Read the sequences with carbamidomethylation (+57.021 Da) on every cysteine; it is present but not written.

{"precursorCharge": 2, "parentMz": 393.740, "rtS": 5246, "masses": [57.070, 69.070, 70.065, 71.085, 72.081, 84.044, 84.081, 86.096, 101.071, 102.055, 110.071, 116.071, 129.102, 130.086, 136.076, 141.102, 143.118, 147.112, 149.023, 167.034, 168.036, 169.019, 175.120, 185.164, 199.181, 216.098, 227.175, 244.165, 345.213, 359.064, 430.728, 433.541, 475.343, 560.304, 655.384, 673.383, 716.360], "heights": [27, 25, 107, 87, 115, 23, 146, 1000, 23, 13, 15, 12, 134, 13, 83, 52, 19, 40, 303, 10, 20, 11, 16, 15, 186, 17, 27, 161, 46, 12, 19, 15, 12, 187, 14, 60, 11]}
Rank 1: ILSQTPK
Certainty: 0.98
Competing matches: nothing close
Monoisotopic mass: 785.4647 Da; Matched intensity: 71%; Measured neutral mass: 785.465 Da
Peak annotations:
70.065,P immonium
84.044,Q-NH3 immonium
84.081,K-NH3 immonium
86.096,L/I immonium
101.071,Q immonium
129.102,y1-H2O
130.086,y1-NH3
147.112,y1
199.181,a2
216.098,int. SQ
227.175,b2
244.165,y2
345.213,y3
560.304,y5
673.383,y6

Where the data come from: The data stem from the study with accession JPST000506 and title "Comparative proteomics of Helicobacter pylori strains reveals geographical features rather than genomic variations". Sample details: organism: Helicobacter pylori. Protein digestion was performed with trypsin.